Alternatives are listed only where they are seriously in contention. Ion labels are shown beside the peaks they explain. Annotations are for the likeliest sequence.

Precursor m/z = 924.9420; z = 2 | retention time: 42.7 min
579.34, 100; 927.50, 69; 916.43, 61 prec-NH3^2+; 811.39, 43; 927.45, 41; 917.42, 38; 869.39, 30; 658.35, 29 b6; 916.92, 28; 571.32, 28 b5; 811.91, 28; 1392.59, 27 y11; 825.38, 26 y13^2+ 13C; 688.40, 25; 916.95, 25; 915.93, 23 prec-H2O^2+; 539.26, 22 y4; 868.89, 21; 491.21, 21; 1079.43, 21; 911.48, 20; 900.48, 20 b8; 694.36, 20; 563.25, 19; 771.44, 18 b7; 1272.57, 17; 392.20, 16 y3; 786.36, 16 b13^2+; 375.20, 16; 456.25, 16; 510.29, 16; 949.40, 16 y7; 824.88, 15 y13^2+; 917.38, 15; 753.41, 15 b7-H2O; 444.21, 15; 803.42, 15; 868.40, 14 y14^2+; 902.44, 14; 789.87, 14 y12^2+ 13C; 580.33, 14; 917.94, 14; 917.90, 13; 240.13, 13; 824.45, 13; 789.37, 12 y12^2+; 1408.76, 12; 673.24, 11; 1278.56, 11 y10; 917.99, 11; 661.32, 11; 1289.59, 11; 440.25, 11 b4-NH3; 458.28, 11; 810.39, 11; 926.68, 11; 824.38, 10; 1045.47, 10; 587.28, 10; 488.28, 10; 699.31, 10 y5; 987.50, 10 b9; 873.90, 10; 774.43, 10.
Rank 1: ISAK(+57.02)NSLESYC(+57.02)FNMK - 0.90
Elemental formula: C79H125N21O26S2
Calculated mass: 1847.8546 Da
Matched intensity: 32%
Neutral mass: 1847.869 Da
Order not fixed by the main ion series: M14-K15

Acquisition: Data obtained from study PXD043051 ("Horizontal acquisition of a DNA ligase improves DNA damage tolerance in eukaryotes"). Origin (species): Adineta vaga. The sample: material: whole animal soluble protein extract. The digesting enzyme was trypsin. Instrument: timsTOF Pro.